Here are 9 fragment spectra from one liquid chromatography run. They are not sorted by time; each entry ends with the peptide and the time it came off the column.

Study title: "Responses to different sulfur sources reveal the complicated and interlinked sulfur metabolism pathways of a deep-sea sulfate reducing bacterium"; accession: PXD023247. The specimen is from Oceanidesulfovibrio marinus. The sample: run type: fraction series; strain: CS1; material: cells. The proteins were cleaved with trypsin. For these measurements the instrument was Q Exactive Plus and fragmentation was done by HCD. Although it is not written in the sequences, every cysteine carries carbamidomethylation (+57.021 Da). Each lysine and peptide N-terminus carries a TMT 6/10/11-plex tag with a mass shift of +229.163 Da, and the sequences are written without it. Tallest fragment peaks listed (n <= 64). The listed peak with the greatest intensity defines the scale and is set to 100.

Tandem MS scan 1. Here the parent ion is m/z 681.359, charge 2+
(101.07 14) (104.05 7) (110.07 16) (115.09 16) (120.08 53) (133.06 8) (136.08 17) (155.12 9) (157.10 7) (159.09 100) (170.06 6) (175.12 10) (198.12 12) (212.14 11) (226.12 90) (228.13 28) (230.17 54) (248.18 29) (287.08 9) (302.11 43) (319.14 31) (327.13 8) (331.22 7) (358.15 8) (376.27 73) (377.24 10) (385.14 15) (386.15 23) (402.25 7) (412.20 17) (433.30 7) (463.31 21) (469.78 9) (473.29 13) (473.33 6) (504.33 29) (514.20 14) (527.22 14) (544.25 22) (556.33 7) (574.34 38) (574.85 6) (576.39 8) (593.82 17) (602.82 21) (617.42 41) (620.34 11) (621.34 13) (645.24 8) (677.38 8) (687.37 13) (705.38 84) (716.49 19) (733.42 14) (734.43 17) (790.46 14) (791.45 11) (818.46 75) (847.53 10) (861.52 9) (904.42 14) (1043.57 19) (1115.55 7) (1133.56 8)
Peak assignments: y1 at 133.06 | y2 at 319.14 | y4 at 544.25 | b1 at 331.22 | b2 at 402.25 | b3 at 473.29 | b4 at 574.34 | b5 at 705.38 | b6 at 818.46 | b8 at 1043.57 | y2-NH3 at 302.11 | y4-NH3 at 527.22 | b4-H2O at 556.33 | b5-H2O at 687.37 | a5 at 677.38 | int(PQW) at 412.20 | immonium Q at 101.07 | immonium M at 104.05 | immonium W at 159.09 | intact tag at 230.17
Proposed peptide: TAATMLPQWN (confidence 0.99)
tR = 44.9 min

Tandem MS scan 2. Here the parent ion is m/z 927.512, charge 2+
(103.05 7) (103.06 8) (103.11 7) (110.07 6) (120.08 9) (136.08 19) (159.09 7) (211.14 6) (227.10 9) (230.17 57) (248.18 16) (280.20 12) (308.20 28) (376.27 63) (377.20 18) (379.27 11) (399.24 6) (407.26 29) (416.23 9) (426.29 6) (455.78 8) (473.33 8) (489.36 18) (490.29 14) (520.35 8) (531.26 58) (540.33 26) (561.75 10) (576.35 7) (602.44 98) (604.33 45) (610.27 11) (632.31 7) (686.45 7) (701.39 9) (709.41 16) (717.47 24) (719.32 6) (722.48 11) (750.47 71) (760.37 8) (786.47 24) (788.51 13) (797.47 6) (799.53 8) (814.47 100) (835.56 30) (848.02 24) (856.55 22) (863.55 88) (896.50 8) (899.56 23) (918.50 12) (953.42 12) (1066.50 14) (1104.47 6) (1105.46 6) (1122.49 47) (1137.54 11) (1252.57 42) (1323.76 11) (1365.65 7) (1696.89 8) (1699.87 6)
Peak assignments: y1 at 376.27 | y2 at 489.36 | y3 at 602.44 | y4 at 717.47 | y5 at 788.51 | y10 at 1323.76 | b2 at 416.23 | b3 at 531.26 | b5 at 719.32 | b7 at 953.42 | b8 at 1066.50 | b9 at 1137.54 | b10 at 1252.57 | b11 at 1365.65 | prec-H2O 2+ at 918.50 | immonium F at 120.08 | intact tag at 230.17
Proposed peptide: GEDGMSFIAN(+0.98)LLK (confidence 0.99)
tR = 52.4 min

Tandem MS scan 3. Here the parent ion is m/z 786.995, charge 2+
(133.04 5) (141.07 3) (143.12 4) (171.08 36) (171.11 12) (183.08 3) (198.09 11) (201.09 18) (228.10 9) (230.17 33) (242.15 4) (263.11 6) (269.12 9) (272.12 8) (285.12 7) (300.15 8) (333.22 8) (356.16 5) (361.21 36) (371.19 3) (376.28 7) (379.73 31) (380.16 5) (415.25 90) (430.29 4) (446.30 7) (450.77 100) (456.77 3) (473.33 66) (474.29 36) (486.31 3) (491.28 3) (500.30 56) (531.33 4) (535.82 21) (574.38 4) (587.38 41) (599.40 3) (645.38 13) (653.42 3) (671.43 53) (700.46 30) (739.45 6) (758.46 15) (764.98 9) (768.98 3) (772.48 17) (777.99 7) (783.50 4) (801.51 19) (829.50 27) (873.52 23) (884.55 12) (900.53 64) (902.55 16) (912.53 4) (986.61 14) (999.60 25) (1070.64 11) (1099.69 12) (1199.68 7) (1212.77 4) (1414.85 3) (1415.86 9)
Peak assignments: y1 at 376.28 | y2 at 473.33 | y3 at 574.38 | y4 at 671.43 | y5 at 772.48 | y6 at 873.52 | y7 at 986.61 | y8 at 1099.69 | y9 at 1212.77 | b1 at 361.21 | b2 at 474.29 | b3 at 587.38 | b4 at 700.46 | b5 at 801.51 | b6 at 902.55 | b7 at 999.60 | y4-H2O at 653.42 | b5-H2O at 783.50 | b6-H2O at 884.55 | a1 at 333.22 | a2 at 446.30 | prec-H2O 2+ at 777.99 | int(TTP) at 300.15 | intact tag at 230.17
Proposed peptide: MILLTTPTPK (confidence 0.99)
tR = 47.9 min

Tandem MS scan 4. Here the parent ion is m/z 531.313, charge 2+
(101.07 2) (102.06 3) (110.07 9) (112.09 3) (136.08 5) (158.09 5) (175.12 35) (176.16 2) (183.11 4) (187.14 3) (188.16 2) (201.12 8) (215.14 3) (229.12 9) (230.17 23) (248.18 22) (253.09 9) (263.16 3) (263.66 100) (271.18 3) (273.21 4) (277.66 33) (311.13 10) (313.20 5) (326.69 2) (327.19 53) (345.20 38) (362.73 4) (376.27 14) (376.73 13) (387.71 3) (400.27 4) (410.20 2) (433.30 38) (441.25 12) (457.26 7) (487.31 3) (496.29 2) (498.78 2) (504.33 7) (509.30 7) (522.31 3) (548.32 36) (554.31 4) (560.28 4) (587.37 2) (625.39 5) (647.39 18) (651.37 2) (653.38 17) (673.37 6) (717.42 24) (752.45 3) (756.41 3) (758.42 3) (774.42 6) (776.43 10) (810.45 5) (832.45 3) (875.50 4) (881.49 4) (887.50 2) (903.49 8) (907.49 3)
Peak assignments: y1 at 175.12 | y7 at 717.42 | b1 at 345.20 | b4 at 560.28 | b5 at 673.37 | b6 at 774.42 | b7 at 887.50 | y1-NH3 at 158.09 | y2-NH3 at 271.18 | b6-H2O at 756.41 | prec-H2O 2+ at 522.31 | immonium R-NH3 at 112.09 | intact tag at 230.17
Proposed peptide: N(+0.98)GGTITIR (confidence 0.99)
tR = 20.6 min

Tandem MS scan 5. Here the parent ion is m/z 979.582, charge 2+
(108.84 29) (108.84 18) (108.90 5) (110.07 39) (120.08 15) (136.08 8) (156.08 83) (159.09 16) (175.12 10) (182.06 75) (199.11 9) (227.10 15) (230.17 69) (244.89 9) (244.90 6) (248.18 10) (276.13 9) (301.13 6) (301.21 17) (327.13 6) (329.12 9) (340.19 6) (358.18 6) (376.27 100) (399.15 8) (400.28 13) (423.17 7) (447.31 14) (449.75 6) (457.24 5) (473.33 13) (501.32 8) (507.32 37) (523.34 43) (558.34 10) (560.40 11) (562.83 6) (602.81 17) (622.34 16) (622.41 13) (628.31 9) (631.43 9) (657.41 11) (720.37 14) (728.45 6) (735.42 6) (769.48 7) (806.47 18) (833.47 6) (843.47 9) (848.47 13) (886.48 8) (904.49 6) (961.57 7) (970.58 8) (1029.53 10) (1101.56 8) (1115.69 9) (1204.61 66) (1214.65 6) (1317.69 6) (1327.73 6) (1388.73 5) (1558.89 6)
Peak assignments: y1 at 376.27 | y2 at 447.31 | y3 at 560.40 | y4 at 631.43 | y8 at 1115.69 | y13 at 1558.89 | b1 at 301.21 | b2 at 400.28 | b3 at 501.32 | b4 at 558.34 | b5 at 657.41 | b6 at 728.45 | b7 at 843.47 | b9 at 1101.56 | b10 at 1214.65 | b11 at 1327.73 | a3 at 473.33 | prec-H2O 2+ at 970.58 | intact tag at 230.17
Proposed peptide: AVTGVADEEILALAK (confidence 0.99)
tR = 51.7 min

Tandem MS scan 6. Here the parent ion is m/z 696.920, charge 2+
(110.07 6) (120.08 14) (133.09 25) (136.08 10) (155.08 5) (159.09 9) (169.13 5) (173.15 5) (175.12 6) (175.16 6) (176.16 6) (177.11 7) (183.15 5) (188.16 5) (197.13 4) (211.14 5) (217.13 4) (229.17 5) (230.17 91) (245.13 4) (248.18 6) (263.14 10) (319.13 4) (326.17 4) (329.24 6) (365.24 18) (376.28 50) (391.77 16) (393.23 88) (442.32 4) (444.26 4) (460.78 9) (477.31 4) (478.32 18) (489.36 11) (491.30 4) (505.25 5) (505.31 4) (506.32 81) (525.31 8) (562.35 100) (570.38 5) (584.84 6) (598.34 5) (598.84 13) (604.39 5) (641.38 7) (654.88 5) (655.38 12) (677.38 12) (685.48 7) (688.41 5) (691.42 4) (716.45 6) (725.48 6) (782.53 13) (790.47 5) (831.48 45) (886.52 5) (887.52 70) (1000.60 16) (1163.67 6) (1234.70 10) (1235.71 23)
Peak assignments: y1 at 376.28 | y2 at 562.35 | y3 at 677.38 | y4 at 790.47 | y5 at 887.52 | y5 2+ at 444.26 | y6 at 1000.60 | b1 at 393.23 | b2 at 506.32 | b4 at 716.45 | b5 at 831.48 | a1 at 365.24 | a2 at 478.32 | prec-NH3 2+ at 688.41 | int(LP-CO) at 183.15 | int(LP) at 211.14 | int(PLD) at 326.17 | immonium Y at 136.08 | immonium W at 159.09 | intact tag at 230.17
Proposed peptide: YLPLDWK (confidence 0.99)
tR = 50.8 min

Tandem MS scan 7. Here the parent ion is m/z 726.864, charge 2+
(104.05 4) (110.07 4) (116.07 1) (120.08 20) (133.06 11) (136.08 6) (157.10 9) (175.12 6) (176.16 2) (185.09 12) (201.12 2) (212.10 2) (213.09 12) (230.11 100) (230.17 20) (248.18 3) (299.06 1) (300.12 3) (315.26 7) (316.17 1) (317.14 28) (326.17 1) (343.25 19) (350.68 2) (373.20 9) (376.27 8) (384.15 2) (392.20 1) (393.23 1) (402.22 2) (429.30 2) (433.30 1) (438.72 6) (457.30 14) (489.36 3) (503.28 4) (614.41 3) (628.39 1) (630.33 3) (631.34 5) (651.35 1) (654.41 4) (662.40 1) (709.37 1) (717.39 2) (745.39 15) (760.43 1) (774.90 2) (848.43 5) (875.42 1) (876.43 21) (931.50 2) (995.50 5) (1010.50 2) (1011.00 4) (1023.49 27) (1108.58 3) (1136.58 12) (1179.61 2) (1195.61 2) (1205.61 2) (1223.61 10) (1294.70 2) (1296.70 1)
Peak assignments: y1 at 133.06 | y2 at 230.11 | y3 at 317.14 | b1 at 343.25 | b2 at 503.28 | b3 at 631.34 | b4 at 745.39 | b5 at 876.43 | b6 at 1023.49 | b7 at 1136.58 | b8 at 1223.61 | y2-H2O at 212.10 | y2-NH3 at 213.09 | y3-NH3 at 300.12 | b8-H2O at 1205.61 | a1 at 315.26 | a4 at 717.39 | a5 at 848.43 | a6 at 995.50 | a7 at 1108.58 | a8 at 1195.61 | int(SP-CO) at 157.10 | int(SP) at 185.09 | int(IS) at 201.12 | int(MFI) at 392.20 | immonium M at 104.05 | immonium F at 120.08 | intact tag at 230.17
Proposed peptide: LCQNMFISPN (confidence 0.99)
tR = 44.2 min

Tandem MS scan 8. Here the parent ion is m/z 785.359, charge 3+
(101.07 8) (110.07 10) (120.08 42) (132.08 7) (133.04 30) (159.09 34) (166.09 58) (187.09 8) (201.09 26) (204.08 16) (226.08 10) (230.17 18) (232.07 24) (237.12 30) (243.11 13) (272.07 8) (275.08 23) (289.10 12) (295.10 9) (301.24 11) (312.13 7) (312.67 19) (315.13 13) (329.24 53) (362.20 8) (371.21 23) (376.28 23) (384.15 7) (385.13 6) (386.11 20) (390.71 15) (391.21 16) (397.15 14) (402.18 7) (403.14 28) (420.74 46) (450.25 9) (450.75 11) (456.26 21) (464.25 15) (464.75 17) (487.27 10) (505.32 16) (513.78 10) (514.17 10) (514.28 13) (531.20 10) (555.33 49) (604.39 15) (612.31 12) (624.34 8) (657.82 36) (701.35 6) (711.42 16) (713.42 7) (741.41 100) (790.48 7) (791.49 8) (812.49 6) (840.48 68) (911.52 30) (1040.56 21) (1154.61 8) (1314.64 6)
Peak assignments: y1 at 166.09 | y2 at 237.12 | y3 at 397.15 | b1 at 329.24 | b3 at 555.33 | b4 at 741.41 | b5 at 840.48 | b6 at 911.52 | b7 at 1040.56 | b8 at 1154.61 | b9 at 1314.64 | a1 at 301.24 | a4 at 713.42 | a5 at 812.49 | int(AE) at 201.09 | int(CA-CO) at 204.08 | int(CA) at 232.07 | int(NQ) at 243.11 | int(NC) at 275.08 | int(QC) at 289.10 | int(AEN) at 315.13 | int(CIQ) at 402.18 | int(QCN) at 403.14 | int(QCNQ) at 531.20 | immonium Q at 101.07 | immonium F at 120.08 | immonium C(cam) at 133.04 | immonium W at 159.09 | intact tag at 230.17
Proposed peptide: VPEWVAENCIQCNQCAF (confidence 0.99)
tR = 49.8 min

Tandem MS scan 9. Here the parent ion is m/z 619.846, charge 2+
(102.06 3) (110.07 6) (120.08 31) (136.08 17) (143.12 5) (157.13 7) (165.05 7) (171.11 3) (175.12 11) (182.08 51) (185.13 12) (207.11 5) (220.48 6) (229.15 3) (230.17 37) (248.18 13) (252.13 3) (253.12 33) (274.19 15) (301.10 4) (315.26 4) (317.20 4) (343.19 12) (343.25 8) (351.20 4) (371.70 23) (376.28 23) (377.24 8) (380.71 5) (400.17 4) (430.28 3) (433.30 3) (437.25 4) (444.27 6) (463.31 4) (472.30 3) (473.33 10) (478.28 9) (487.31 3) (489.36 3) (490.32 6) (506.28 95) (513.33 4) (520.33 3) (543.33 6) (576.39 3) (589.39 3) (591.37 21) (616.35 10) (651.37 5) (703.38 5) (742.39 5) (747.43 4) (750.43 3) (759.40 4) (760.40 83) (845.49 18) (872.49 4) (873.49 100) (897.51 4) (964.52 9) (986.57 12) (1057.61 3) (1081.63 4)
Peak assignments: y1 at 182.08 | y2 at 253.12 | b1 at 317.20 | b2 at 430.28 | b3 at 487.31 | b4 at 616.35 | b5 at 703.38 | b6 at 760.40 | b7 at 873.49 | b8 at 986.57 | b9 at 1057.61 | b6-H2O at 742.39 | a7 at 845.49 | immonium E at 102.06 | immonium Y at 136.08 | intact tag at 230.17
Proposed peptide: SLGESGLIAY (confidence 0.99)
tR = 44.0 min